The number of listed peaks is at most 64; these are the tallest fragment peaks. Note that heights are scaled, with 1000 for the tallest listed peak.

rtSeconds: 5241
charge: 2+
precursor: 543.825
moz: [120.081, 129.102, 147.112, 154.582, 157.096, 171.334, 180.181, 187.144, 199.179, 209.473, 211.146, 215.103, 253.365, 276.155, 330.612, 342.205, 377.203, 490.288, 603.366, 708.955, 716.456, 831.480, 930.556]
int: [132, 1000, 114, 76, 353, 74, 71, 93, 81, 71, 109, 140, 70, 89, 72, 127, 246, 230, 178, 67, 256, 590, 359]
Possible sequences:
- GVVDLIITEK, 99%
Bond coverage: 8 of 9
From protein: Succinyl-CoA:3-ketoacid-coenzyme A transferase (RvY_11967-1, A0A1D1VHW5)
Protein's organism: Ramazzottius varieornatus
Precursor neutral mass: 1085.635 Da
Order not fixed by the main ion series: G1-V2
Annotated peaks:
a2	129.102
y1	147.112
b2	157.096
int(VD)	215.103
y2	276.155
int(DLI)	342.205
y3	377.203
y4	490.288
y5	603.366
y6	716.456
y7	831.480
y8	930.556

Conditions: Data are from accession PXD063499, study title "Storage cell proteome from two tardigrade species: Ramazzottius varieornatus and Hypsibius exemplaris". Species in the dataset: Ramazzottius varieornatus and Hypsibius exemplaris. Sample conditions: material: storage cells; treatment: starved 48 h. The digest was prepared with trypsin. Data were collected with HCD fragmentation on Orbitrap Exploris 480.